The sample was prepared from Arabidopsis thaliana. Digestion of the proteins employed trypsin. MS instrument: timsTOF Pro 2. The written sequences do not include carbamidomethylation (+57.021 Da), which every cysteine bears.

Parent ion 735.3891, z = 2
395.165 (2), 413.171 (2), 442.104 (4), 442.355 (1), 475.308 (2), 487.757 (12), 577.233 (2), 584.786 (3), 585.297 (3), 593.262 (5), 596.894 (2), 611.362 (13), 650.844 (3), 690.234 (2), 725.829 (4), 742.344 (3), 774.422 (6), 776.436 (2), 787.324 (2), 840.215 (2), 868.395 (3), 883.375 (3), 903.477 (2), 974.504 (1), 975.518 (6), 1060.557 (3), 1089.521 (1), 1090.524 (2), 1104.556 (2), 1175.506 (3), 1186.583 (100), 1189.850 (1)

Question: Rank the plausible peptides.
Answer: LGIPDAEYHSIVR
Match confidence: confident, 99%

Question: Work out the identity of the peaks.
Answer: [(487.757, "y(8)^2"), (584.786, "y(10)-H2O^2"), (611.362, "y(5)"), (774.422, "y(6)"), (903.477, "y(7)"), (974.504, "y(8)"), (1089.521, "y(9)"), (1090.524, "y(9)+i"), (1186.583, "y(10)")]